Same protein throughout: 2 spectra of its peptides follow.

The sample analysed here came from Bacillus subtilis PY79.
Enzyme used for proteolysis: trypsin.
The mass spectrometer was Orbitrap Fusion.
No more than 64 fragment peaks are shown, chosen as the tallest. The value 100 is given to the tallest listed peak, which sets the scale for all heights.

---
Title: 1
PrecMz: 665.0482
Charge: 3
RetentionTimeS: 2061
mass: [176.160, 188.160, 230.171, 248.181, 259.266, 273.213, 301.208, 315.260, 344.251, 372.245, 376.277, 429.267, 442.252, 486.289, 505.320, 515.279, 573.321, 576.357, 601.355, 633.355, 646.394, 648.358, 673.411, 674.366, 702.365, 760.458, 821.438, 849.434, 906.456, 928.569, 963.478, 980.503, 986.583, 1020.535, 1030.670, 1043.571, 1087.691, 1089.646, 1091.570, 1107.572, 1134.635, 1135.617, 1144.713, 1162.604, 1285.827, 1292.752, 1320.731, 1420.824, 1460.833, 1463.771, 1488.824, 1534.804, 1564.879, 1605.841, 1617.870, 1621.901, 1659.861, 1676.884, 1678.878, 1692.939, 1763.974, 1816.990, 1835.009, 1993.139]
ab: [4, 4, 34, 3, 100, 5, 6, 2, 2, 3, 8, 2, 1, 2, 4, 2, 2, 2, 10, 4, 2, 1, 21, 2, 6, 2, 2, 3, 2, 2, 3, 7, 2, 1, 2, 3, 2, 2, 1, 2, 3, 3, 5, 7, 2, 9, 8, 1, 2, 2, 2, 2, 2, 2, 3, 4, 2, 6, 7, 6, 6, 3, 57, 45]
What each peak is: 376.28 (y1) | 505.32 (y2) | 576.36 (y3) | 673.41 (y4) | 1030.67 (y5) | 1087.69 (y6) | 1144.71 (y7) | 646.39 (y8++) | 1420.82 (y9) | 1564.88 (y11) | 1621.90 (y12) | 1692.94 (y13) | 301.21 (b1) | 372.25 (b2) | 429.27 (b3) | 486.29 (b4) | 573.32 (b5) | 702.37 (b6) | 849.43 (b7) | 906.46 (b8) | 963.48 (b9) | 1320.73 (b10) | 1488.82 (b12) | 1617.87 (b13) | 273.21 (a1) | 344.25 (a2) | 674.37 (a6) | 821.44 (a7) | 1460.83 (a12) | 1993.14 (precursor) | 230.17 (intact tag)
Match: (+229.16)-AAGGSEFGGK(+229.16)PAEK(+229.16)
Confidence: firm, 99%

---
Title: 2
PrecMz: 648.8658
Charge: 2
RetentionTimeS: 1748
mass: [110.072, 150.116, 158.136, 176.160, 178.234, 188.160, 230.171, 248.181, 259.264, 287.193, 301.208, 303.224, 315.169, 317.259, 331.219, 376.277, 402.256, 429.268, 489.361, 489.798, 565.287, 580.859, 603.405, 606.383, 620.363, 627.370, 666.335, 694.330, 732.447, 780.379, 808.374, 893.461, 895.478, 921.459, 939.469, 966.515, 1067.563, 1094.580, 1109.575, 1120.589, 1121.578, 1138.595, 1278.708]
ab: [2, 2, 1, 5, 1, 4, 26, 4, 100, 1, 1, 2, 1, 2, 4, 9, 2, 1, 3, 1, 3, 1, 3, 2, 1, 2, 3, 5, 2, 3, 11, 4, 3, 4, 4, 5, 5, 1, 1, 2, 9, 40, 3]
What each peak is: 376.28 (y1) | 489.36 (y2) | 603.41 (y3) | 732.45 (y4) | 895.48 (y5) | 966.52 (y6) | 331.22 (b1) | 402.26 (b2) | 565.29 (b3) | 694.33 (b4) | 808.37 (b5) | 921.46 (b6) | 303.22 (a1) | 666.34 (a4) | 780.38 (a5) | 893.46 (a6) | 230.17 (intact tag)
Match: (+229.16)-TAM(+31.99)ENLK(+229.16)
Confidence: good, 90%

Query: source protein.
Uncharacterized spore protein YtfJ (ytfJ, O34806).

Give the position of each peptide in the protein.
TAMENLK (12-18), AAGGSEFGGKPAEK (50-63).

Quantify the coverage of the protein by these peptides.
Together they cover 21 out of 151 residues (14%).